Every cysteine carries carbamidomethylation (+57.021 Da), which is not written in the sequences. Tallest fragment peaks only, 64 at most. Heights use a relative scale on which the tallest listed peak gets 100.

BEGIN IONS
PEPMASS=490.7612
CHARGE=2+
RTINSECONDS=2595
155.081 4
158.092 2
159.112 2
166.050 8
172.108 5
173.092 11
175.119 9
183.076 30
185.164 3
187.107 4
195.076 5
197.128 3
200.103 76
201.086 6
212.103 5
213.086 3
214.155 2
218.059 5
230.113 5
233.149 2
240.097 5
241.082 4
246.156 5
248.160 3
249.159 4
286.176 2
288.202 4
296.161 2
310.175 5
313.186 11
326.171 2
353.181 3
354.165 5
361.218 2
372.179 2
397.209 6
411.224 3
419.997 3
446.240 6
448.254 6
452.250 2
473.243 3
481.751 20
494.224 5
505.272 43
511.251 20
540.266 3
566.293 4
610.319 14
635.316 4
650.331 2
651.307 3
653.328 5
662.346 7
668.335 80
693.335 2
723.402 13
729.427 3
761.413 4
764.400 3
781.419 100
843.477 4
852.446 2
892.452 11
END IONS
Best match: AQLYGSSVR - almost certain, 99%
Mods: none
Elemental formula: C42H69N13O14
Monoisotopic mass: 979.5087 Da
Error: -0.9 ppm
Intensity explained: 66%
Cleavages seen: 6 of 8
Protein match: Outer membrane protein c (oprC, O66812)
Residues: 271-279
Taxon: Aquifex aeolicus
Residues whose order the peaks leave open: A1-Q2, S7-V8
Assigned peaks:
175.119 → y1
361.218 → y3
448.254 → y4
505.272 → y5
668.335 → y6
781.419 → y7
200.103 → b2
313.186 → b3
158.092 → y1-NH3
650.331 → y6-H2O
651.307 → y6-NH3
764.400 → y7-NH3
892.452 → y8-NH3
446.240 → y8-H2O++
183.076 → b2-NH3
296.161 → b3-NH3
172.108 → a2
481.751 → parent-H2O++
159.112 → internal SV-CO
187.107 → internal SV
Probably co-isolated: QELVNSYK [z=2] - y2 310.175, y3 397.209, y4 511.251, y5 610.319, y6 723.402, y7 852.446

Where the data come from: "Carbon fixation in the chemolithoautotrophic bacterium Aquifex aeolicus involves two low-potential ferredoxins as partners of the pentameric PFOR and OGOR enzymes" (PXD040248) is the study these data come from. The sample was taken from Aquifex aeolicus. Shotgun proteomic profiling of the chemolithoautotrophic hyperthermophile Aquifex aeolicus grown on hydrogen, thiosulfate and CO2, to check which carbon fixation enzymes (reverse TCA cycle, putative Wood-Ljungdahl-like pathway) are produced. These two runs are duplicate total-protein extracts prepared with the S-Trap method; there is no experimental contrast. Sample conditions: strain: VF5; material: cells; medium: SME mineral medium with thiosulfate under H2/CO2; time: late exponential phase; extract: total protein extract (5% SDS), S-Trap digestion. Enzyme: trypsin. Fragmentation: HCD; instrument: Q Exactive.